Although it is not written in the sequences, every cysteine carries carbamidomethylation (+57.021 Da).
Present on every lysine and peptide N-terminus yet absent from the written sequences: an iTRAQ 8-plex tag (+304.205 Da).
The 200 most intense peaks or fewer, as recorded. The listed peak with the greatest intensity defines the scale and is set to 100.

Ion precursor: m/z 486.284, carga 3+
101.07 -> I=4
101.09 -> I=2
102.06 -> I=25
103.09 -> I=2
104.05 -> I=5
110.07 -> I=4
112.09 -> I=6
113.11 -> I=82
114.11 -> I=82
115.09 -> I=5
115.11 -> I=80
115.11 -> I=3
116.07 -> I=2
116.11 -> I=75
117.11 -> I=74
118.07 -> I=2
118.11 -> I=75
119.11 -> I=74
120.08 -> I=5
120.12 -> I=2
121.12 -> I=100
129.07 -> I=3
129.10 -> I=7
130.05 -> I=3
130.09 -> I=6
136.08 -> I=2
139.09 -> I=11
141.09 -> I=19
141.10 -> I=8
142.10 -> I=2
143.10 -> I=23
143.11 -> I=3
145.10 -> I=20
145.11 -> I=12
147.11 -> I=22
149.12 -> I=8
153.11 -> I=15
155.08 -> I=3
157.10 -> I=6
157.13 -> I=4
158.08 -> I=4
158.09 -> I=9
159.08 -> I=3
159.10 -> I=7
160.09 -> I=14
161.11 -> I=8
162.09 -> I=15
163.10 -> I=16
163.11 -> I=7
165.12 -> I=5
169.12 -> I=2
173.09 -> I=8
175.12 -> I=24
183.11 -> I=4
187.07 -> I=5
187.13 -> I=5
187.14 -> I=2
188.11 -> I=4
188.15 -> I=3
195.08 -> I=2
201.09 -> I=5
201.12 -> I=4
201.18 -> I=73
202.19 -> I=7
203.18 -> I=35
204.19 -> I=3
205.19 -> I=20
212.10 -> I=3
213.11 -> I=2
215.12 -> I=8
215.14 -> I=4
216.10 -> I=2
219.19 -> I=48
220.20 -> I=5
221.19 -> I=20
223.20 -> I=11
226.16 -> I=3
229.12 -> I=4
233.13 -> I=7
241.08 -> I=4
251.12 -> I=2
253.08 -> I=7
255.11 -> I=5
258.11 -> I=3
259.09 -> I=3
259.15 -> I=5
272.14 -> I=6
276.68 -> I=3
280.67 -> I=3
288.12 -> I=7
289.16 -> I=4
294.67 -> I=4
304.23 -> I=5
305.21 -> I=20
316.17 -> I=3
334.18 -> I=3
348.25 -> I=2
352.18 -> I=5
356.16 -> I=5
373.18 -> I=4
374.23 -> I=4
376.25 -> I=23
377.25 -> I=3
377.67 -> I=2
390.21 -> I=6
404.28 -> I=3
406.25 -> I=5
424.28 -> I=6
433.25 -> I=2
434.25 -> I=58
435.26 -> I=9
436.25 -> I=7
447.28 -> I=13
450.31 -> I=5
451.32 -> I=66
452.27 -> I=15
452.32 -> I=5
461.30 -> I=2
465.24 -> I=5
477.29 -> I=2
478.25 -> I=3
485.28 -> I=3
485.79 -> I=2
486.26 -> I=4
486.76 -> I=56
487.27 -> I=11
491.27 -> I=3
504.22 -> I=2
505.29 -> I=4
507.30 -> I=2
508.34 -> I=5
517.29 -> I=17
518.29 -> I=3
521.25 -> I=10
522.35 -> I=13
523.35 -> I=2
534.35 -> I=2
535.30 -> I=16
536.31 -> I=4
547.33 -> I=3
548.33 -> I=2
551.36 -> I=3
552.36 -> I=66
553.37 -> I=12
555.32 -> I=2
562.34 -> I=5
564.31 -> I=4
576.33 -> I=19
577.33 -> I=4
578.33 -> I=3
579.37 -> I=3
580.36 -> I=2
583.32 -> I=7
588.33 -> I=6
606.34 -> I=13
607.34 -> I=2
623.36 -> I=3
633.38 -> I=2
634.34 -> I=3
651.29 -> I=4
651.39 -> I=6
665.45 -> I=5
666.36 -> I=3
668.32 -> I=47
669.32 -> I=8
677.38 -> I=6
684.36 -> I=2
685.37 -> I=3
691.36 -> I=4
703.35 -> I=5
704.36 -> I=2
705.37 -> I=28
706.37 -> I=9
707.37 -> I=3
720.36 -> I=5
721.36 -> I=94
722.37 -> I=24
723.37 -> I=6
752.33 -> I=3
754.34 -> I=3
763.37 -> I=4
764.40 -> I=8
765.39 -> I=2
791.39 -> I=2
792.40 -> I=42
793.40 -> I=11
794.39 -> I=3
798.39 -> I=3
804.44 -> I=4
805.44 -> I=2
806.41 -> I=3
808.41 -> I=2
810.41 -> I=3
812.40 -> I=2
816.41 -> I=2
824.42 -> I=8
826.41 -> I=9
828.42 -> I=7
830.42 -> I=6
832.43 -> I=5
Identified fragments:
m/z 451.32: y1
m/z 226.16: y1^2
m/z 552.36: y2
m/z 276.68: y2^2
m/z 434.25: b1
m/z 535.30: b2
m/z 606.34: b3
m/z 721.36: b4
m/z 792.40: b5
m/z 534.35: y2-18
m/z 517.29: b2-18
m/z 588.33: b3-18
m/z 703.35: b4-18
m/z 507.30: a2
m/z 764.40: a5
m/z 258.11: internal-ADA
m/z 288.12: internal-TAD
m/z 102.06: immonium E
m/z 305.21: whole tag
m/z 113.11: reporter ion
m/z 114.11: reporter ion
m/z 115.11: reporter ion
m/z 115.11: reporter ion
m/z 116.11: reporter ion
m/z 117.11: reporter ion
m/z 118.11: reporter ion
m/z 119.11: reporter ion
m/z 120.12: reporter ion
m/z 121.12: reporter ion
m/z 435.26: b1+i
m/z 452.32: y1+i
m/z 518.29: b2-18+i
m/z 536.31: b2+i
m/z 553.37: y2+i
m/z 607.34: b3+i
m/z 704.36: b4-18+i
m/z 722.37: b4+i
m/z 723.37: b4+2i
m/z 793.40: b5+i
Call: ETADAITK
Conf.: very strong, 99%
Calculated monoisotopic mass: 1455.8394 Da
Intensity explained: 50%
Taxon: Homo sapiens
Precursor neutral mass: 1455.830 Da

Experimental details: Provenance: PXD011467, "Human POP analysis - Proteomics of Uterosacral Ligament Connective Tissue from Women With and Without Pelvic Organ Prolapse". This one is from Homo sapiens. Experimental condition: material: uterosacral ligament connective tissue. The digestion used trypsin. Mass spectrometer used: Q Exactive.